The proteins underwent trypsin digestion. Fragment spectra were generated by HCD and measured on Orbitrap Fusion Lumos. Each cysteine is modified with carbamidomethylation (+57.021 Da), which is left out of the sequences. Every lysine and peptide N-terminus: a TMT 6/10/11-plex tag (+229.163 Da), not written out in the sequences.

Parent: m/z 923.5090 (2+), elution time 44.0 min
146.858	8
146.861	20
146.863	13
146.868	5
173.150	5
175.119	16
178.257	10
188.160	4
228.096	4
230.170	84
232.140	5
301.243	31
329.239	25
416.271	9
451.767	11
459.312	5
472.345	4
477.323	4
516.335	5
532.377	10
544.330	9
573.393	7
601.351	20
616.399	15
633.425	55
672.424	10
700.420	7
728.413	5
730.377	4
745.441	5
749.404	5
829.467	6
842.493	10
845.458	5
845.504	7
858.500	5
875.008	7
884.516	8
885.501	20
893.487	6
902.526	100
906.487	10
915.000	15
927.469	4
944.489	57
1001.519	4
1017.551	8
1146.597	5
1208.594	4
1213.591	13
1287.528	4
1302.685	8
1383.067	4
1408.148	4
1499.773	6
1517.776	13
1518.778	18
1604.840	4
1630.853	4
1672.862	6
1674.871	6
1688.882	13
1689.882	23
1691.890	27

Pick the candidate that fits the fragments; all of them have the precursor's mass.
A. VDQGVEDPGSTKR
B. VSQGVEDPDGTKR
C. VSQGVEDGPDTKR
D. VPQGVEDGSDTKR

Answer: C

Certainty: 0.99
Annotation:
y1+ 175.119
intact tag 230.170
a1+ 301.243
b1+ 329.239
b2+ 416.271
y6++ 451.767
int TK 459.312
a3+ 516.335
y2+ 532.377
b3+ 544.330
b4+ 601.351
y3-NH3+ 616.399
y3+ 633.425
a5+ 672.424
b5+ 700.420
b6+ 829.467
y5+ 845.504
y6-H2O+ 884.516
y6-NH3+ 885.501
y6+ 902.526
precursor-NH3++ 915.000
b7-NH3+ 927.469
b7+ 944.489
b8+ 1001.519
y7+ 1017.551
y8+ 1146.597
b10+ 1213.591
y10+ 1302.685
y12-H2O+ 1499.773
y12+ 1517.776
y12+ isotope 1518.778